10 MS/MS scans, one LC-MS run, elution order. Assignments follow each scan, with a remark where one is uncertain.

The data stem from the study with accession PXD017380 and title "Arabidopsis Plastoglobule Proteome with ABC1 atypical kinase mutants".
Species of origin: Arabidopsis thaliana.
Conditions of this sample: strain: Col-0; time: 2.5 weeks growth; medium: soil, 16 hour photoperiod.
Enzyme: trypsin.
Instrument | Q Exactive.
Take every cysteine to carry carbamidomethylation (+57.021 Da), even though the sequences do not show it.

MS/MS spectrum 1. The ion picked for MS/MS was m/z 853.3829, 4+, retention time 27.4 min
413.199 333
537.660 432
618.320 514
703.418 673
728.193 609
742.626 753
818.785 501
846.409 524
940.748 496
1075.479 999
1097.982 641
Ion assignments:
618.32: y5+
846.41: y7+ +NN
1075.48: y9+ +ND
Sequence: STTENNLHPGSDQPM(ox)HQSSSAINDNNENTVR
Match confidence: 60%

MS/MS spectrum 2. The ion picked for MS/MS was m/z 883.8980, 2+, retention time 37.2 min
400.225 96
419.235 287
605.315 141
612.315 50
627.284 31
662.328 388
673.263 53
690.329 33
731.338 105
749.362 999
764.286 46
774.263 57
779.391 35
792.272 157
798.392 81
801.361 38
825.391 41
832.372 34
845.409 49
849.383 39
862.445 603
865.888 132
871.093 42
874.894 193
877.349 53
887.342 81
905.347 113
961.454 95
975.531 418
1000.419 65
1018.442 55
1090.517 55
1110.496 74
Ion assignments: -
Sequence: unidentified

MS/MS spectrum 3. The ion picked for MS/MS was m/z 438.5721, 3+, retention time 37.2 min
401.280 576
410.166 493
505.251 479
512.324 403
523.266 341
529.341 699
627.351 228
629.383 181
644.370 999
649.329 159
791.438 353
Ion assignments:
401.28: y3+ +LLR
529.34: y4+ +Q
644.37: y5+ +D
791.44: y6+ +F
523.27: b5+
512.32: y4-NH3+
627.35: y5-NH3+
505.25: b5-H2O+
Sequence: GHQSLFDQLLR
Match confidence: 90%

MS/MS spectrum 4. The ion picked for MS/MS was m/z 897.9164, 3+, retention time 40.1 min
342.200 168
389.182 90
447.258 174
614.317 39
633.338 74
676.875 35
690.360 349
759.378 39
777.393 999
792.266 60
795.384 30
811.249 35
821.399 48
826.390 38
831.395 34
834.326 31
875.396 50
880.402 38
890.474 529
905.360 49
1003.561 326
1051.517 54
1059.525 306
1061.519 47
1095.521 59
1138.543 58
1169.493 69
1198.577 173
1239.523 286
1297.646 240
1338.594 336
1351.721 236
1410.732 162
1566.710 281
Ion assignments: -
Sequence: no peptide assigned

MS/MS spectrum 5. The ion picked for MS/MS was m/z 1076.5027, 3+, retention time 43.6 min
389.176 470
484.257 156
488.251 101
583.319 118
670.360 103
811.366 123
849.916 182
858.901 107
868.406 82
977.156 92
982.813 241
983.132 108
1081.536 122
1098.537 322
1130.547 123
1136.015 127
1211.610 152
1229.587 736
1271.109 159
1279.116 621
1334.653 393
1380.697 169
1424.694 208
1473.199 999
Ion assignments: -
Sequence: not identified

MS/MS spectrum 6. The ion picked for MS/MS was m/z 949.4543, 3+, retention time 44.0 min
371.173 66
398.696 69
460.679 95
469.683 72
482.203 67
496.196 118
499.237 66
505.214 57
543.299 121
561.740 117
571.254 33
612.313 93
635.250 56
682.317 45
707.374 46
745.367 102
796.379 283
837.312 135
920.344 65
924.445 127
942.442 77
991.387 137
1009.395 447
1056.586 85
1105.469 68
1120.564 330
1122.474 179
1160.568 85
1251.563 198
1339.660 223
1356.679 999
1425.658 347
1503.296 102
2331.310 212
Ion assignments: -
Sequence: unidentified

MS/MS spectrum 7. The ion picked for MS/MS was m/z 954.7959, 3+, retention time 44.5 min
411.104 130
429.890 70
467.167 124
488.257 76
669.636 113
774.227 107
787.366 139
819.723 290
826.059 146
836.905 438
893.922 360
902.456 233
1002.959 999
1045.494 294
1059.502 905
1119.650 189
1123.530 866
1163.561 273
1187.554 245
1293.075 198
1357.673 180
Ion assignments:
488.26: y9++
902.46: y17++
836.91: b15++
893.92: b16++ +N
Sequence: NHDGIAQHWGSLQLDNTSTPLEAETK
Match confidence: 60%

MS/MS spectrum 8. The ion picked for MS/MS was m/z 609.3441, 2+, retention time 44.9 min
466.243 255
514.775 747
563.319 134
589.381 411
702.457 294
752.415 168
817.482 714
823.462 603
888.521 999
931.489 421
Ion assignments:
702.46: y6+
817.48: y7+ +D
888.52: y8+ +A
Sequence: DTIADIITSIR
Match confidence: 85%

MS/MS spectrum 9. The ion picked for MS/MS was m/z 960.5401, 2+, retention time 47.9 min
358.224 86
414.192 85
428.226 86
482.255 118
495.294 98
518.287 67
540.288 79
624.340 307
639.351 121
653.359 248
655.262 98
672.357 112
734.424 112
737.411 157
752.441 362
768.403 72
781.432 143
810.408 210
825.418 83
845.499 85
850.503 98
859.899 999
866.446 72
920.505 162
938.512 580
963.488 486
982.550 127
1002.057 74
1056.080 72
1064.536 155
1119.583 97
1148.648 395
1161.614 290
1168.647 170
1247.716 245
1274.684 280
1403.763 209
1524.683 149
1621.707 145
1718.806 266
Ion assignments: -
Sequence: none found

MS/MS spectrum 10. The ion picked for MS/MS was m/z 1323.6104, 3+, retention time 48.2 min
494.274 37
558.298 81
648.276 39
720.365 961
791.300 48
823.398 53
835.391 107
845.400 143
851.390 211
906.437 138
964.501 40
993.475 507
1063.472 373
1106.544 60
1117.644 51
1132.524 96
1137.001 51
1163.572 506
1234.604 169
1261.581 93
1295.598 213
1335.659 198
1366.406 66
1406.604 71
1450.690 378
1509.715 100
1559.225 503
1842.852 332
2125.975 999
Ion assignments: -
Sequence: no confident match